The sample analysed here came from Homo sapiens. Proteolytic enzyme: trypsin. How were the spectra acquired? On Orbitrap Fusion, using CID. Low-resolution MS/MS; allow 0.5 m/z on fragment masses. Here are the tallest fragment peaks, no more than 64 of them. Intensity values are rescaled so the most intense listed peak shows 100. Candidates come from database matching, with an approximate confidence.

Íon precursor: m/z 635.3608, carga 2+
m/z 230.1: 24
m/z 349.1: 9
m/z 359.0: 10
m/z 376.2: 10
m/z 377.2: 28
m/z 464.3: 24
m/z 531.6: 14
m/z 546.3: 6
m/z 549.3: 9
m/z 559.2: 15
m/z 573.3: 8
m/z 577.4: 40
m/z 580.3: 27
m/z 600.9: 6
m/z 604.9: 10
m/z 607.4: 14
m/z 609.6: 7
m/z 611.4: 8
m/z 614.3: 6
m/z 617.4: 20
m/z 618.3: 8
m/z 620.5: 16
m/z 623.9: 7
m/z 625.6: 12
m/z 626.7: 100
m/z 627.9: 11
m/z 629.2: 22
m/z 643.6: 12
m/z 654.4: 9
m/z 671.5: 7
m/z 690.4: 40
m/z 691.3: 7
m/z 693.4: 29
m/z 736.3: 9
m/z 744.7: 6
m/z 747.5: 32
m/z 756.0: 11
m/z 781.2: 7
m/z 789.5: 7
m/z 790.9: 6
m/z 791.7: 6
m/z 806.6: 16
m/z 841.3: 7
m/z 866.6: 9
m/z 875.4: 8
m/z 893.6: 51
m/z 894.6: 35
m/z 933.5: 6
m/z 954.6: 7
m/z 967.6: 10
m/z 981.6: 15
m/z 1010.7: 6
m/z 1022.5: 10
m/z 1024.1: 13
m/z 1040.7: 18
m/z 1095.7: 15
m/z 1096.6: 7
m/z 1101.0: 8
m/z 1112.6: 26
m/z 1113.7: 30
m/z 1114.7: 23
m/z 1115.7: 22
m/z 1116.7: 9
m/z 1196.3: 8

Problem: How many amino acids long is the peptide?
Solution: The peptide has 9 residues.

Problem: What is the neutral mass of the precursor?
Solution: M = (m/z − 1.00728) × 2 = 1268.707 Da.

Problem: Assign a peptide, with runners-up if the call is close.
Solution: [+229.1629]-FSIIGFSNR - 99%

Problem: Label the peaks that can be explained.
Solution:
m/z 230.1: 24 ?
m/z 349.1: 9 ?
m/z 359.0: 10 ?
m/z 376.2: 10 y3+
m/z 377.2: 28 b1+
m/z 464.3: 24 b2+
m/z 531.6: 14 ?
m/z 546.3: 6 ?
m/z 549.3: 9 a3+
m/z 559.2: 15 ?
m/z 573.3: 8 ?
m/z 577.4: 40 b3+
m/z 580.3: 27 y5+
m/z 600.9: 6 ?
m/z 604.9: 10 ?
m/z 607.4: 14 ?
m/z 609.6: 7 ?
m/z 611.4: 8 ?
m/z 614.3: 6 ?
m/z 617.4: 20 ?
m/z 618.3: 8 ?
m/z 620.5: 16 ?
m/z 623.9: 7 ?
m/z 625.6: 12 ?
m/z 626.7: 100 precursor-H2O++
m/z 627.9: 11 ?
m/z 629.2: 22 ?
m/z 643.6: 12 ?
m/z 654.4: 9 ?
m/z 671.5: 7 ?
m/z 690.4: 40 b4+
m/z 691.3: 7 b4+ 13C
m/z 693.4: 29 y6+
m/z 736.3: 9 ?
m/z 744.7: 6 ?
m/z 747.5: 32 b5+
m/z 756.0: 11 ?
m/z 781.2: 7 ?
m/z 789.5: 7 y7-NH3+
m/z 790.9: 6 ?
m/z 791.7: 6 ?
m/z 806.6: 16 y7+
m/z 841.3: 7 ?
m/z 866.6: 9 a6+
m/z 875.4: 8 ?
m/z 893.6: 51 y8+
m/z 894.6: 35 ?
m/z 933.5: 6 ?
m/z 954.6: 7 ?
m/z 967.6: 10 ?
m/z 981.6: 15 b7+
m/z 1010.7: 6 ?
m/z 1022.5: 10 ?
m/z 1024.1: 13 ?
m/z 1040.7: 18 ?
m/z 1095.7: 15 b8+
m/z 1096.6: 7 b8+ 13C
m/z 1101.0: 8 ?
m/z 1112.6: 26 ?
m/z 1113.7: 30 ?
m/z 1114.7: 23 ?
m/z 1115.7: 22 ?
m/z 1116.7: 9 ?
m/z 1196.3: 8 ?

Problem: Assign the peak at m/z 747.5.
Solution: m/z 747.5 is assigned as b5+, that is, the first 5 residues (FSIIG), charge 1+.